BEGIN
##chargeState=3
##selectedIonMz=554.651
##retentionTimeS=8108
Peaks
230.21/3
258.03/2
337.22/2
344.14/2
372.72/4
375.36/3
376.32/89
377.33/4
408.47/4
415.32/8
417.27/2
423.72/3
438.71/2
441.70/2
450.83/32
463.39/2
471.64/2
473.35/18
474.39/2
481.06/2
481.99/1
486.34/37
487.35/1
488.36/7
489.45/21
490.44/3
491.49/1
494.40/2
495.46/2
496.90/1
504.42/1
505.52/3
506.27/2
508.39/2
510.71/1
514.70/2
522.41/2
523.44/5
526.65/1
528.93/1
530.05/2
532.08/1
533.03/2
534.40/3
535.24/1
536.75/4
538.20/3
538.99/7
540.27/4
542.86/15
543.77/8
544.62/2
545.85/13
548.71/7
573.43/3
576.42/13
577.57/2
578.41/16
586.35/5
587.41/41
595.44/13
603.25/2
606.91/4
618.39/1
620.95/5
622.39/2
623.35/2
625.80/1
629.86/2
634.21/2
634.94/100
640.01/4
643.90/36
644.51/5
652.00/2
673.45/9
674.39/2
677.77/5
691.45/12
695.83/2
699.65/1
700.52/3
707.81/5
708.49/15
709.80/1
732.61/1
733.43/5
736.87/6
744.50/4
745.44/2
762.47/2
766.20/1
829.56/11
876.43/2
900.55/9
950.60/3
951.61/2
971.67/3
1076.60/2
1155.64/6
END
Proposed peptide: (+229.16)-ELDLEAADSLK(+229.16)
Confidence in the match: 99%
Modified residues: a TMT 6/10/11-plex tag on the N-terminus and a TMT 6/10/11-plex tag on K11
Molecular formula: C67[13C]8H126N14[15N]2O25
Bond coverage: 7 of 10
Protein's organism: Homo sapiens
Order taken from the database: E1-L4
Fragment ions: 634.94 b10-H2O^2, 376.32 y1, 587.41 b3 or b9^2, 486.34 b7^2, 643.90 b10^2, 450.83 b6^2, 489.45 y2, 578.41 b9-H2O^2, 576.42 y3, 691.45 y4, 829.56 b5, 673.45 y4-H2O, 900.55 b6, 415.32 b5^2, 1155.64 b9-H2O, 744.50 y5-H2O, 377.33 y1 13C, 700.52 b4, 971.67 b7, 490.44 y2 13C, 577.57 y3 13C, 674.39 y4-H2O 13C, 745.44 y5-H2O 13C

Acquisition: Sample species: Homo sapiens. Sample details: run type: fraction series; strain: Jurkat; material: cells; health: T-cell acute lymphoblastic leukemia cell line; time: 4 hours; tmt channels: vehicle (DMSO) x3, ALV1 1 µM, ALV2 1 µM; fraction: 13. The digest was prepared with trypsin. Peptides were fragmented with CID and the spectra were recorded on Orbitrap Fusion Lumos. Fragments were measured at unit resolution, so match them within 0.5 m/z.